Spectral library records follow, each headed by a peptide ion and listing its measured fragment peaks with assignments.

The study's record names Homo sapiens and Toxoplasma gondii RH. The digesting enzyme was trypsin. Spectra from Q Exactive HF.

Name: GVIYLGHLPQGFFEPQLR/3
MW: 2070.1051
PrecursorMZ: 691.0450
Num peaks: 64
129.103 2 a(2)+
185.165 2
308.172 4 int. LGH
421.256 2 int. LGHL
471.236 3 int. YLGH
513.316 17 y(4)+
556.325 5
569.311 4
584.319 9
640.837 3
642.359 7 y(5)+
658.373 2
674.360 4
684.332 5
697.407 5
705.364 6
708.874 3
733.403 3
737.390 8
740.404 3 b(7)+
745.409 5
761.386 3
769.883 8
774.373 5
785.382 11
789.428 18 y(6)+
805.424 4
810.435 5
816.460 7
818.920 9
820.429 3
826.424 15
844.477 2
853.498 7 b(8)+
882.965 4
883.460 14 b(16)-H2O++
883.950 7 b(16)-NH3++
885.441 4
901.469 5 y(15)++
902.454 8
915.529 11
918.481 10 y(7)-H2O+
936.494 5 y(7)+
939.993 3 b(17)-H2O++
957.544 3
983.004 10
993.518 21 y(8)+
1012.521 3
1028.603 3
1039.493 22
1044.591 10
1047.529 10
1099.640 2
1103.552 5 y(9)-H2O+
1117.562 4
1121.571 5 y(9)+
1135.621 6 b(11)+
1167.580 9
1169.570 17
1183.588 4
1201.608 4 y(10)-NH3+
1218.630 100 y(10)+
1280.640 8
1331.714 13 y(11)+
How sure: confident

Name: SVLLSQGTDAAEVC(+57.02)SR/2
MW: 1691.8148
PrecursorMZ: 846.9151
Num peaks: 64
159.113 1 a(2)+
175.119 2 y(1)+
187.108 4 b(2)+
191.118 3
219.114 5
300.193 9 b(3)+
318.182 9
389.220 5
422.180 3 y(3)+
437.233 2
483.259 2
488.240 3
518.263 2
521.252 5 y(4)+
531.275 2
539.332 3
568.208 1
578.412 2
601.302 5
615.657 2
618.987 2
634.347 4
650.297 7 y(5)+
655.307 1
670.289 2
687.338 2
712.360 2
721.333 13 y(6)+
730.934 2
741.356 2
773.389 2
792.371 26 y(7)+
799.351 4
816.388 2
828.422 15
837.394 3
856.941 3
900.370 6
907.398 19 y(8)+
929.443 4
942.476 12
967.402 4
975.461 4
980.453 4
992.505 7
1008.445 18 y(9)+
1029.500 17
1039.451 10
1047.483 9
1056.447 9
1065.466 70 y(10)+
1079.523 7
1096.462 6
1127.515 8
1144.522 9
1176.495 18 y(11)-NH3+
1184.538 10
1193.530 23 y(11)+
1202.547 47
1262.556 13 y(12)-H2O+
1280.557 100 y(12)+
1301.624 18
1372.664 19
1393.636 20 y(13)+
How sure: confident

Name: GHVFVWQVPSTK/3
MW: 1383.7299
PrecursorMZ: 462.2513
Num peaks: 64
110.072 14 immonium H
120.081 75 immonium F
129.103 23 y(1)-H2O+
136.076 27
147.113 27 y(1)+
159.092 25 y(3)-H2O++
173.129 15
175.119 29
183.113 7
195.089 11 b(2)+
197.129 8
201.124 16
215.139 9
218.150 15
233.165 12
248.161 20 y(2)+
249.099 24
251.151 23
260.197 19
267.109 26
272.173 9
283.145 26
294.155 34 b(3)+
333.192 8
335.191 13 y(3)+
350.220 34
357.707 19
359.029 7
361.244 23
362.182 26
371.235 8
380.194 73
389.251 8
414.238 10 y(4)-H2O+
419.240 8
432.247 100 y(4)+
441.224 49 b(4)+
446.183 19
454.216 9
466.231 8
478.303 10
497.253 12
499.303 8
506.310 29
512.299 29 a(5)+
525.252 11
527.280 10
531.318 33 y(5)+
536.262 14
540.293 78 b(5)+
551.265 27
561.361 26
575.321 45
577.344 80
581.296 15
585.377 12
613.296 60
662.340 18
672.394 24
679.336 32
694.382 30
714.406 41
726.372 35 b(6)+
776.357 53
How sure: confident